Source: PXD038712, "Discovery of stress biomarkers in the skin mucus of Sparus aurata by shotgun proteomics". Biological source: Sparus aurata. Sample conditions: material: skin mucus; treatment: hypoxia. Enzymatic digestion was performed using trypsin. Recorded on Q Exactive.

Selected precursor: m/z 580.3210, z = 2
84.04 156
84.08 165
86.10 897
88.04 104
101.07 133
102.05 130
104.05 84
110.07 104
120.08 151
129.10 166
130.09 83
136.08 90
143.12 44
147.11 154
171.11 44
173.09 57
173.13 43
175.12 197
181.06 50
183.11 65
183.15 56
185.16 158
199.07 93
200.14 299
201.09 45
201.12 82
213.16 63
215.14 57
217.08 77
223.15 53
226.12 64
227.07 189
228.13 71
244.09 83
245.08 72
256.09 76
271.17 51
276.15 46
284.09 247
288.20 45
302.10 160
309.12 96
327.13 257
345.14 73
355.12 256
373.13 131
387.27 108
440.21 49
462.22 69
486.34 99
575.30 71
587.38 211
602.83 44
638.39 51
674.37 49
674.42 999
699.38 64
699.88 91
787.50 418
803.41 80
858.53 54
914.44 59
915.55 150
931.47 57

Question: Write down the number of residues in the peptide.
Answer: Its length is 11 residues.

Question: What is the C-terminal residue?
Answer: R, that is, arginine.

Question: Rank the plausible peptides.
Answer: EDGAISTVVIR (very strong)

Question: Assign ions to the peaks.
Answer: 84.04 is immonium E-H2O; 86.10 is immonium L/I; 88.04 is immonium D; 102.05 is a1; 173.13 is internal IS-CO; 175.12 is y1; 183.11 is internal IS-H2O; 185.16 is internal VI-CO; 201.12 is internal IS; 213.16 is internal VI; 217.08 is a2; 227.07 is b2-H2O; 244.09 is internal DGA; 245.08 is b2; 271.17 is y2-NH3; 284.09 is b3-H2O; 288.20 is y2; 302.10 is b3; 345.14 is a4; 355.12 is b4-H2O; 373.13 is b4; 387.27 is y3; 486.34 is y4; 587.38 is y5; 674.42 is y6; 787.50 is y7; 858.53 is y8; 915.55 is y9
Looks chimeric with: NLQEVLGEEK, 2+, precursor 579.81. Ions: 147.11 is y1; 228.13 is b2; 276.15 is y2; 462.22 is y4; 575.30 is y5; 674.37 is y6; 803.41 is y7; 931.47 is y8